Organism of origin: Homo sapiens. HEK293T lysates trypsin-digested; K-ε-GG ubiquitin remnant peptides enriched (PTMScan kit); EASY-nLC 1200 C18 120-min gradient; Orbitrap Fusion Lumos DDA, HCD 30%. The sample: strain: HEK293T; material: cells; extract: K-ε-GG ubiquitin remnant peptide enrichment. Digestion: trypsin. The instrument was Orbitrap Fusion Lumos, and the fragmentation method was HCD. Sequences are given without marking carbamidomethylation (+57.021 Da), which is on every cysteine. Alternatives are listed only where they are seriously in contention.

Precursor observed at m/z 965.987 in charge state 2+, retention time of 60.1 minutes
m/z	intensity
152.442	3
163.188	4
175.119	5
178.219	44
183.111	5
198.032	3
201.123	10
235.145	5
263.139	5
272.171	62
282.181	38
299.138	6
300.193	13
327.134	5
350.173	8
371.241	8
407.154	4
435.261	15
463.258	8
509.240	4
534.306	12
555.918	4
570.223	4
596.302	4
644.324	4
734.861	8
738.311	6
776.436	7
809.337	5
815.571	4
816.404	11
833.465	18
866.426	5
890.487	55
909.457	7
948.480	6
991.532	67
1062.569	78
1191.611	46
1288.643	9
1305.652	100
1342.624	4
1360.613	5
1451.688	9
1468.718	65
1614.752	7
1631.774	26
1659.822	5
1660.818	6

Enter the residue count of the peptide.
Residues: 16.

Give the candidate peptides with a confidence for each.
ISVYYNEATGGK[+114.0429]YVPR
ID confidence: firm, 99%

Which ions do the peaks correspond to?
1305.652	y11
1062.569	y9
991.532	y8
1468.718	y12
272.171	y2
890.487	y7
1191.611	y10
282.181	b3-H2O
1631.774	y13
833.465	y6
435.261	a4
300.193	b3
534.306	y4
816.404	y13++
201.123	b2
1451.688	y12-NH3
1288.643	y11-NH3
371.241	y3
350.173	SVY internal
734.861	y12++
463.258	b4
1614.752	y13-NH3
776.436	y5
909.457	y15++
1660.818	b14 M+1
299.138	YY-CO internal
235.145	VY-CO internal
327.134	YY internal
1659.822	b14
263.139	VY internal
183.111	b2-H2O
175.119	y1
644.324	y11-H2O++
570.223	YYNE internal
407.154	YNE internal
596.302	y10++

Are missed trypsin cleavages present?
Missed cleavages: none.